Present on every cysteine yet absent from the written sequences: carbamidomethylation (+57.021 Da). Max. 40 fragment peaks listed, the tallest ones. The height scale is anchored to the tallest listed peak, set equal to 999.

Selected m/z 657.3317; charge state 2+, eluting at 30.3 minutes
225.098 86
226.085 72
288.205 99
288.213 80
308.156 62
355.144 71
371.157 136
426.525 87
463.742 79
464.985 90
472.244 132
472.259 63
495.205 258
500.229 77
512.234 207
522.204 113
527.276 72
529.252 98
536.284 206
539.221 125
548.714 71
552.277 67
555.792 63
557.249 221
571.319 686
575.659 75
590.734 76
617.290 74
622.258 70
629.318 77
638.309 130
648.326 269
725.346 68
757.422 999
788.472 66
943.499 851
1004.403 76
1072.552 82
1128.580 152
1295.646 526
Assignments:
288.205 → y2+
571.319 → y5+
757.422 → y7+
943.499 → y8+
472.259 → y8++
536.284 → y9++
1128.580 → y10+
557.249 → b5+
463.742 → y8-NH3++
527.276 → y9-H2O++
555.792 → y10-H2O++
225.098 → b3-H2O+
226.085 → b3-NH3+
638.309 → b6-H2O+
725.346 → b7-H2O+
529.252 → a5+
648.326 → p-H2O++
371.157 → internal-SPAD
Putative peptide: ANGQWVSPADIR
Probability: 99%
Formula: C57H88N18O18
Monoisotopic mass: 1312.6524 Da
Precursor mass error: -2.7 ppm
Intensity explained: 63%
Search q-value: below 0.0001

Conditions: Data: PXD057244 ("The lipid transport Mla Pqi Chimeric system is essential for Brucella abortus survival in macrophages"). The analysed material came from Brucella abortus. Conditions of this sample: material: cell lysate; extract: Strep-tag affinity pull-down of MpcA (MagStrep XT beads). The protease used was trypsin. Source instrument: timsTOF Pro.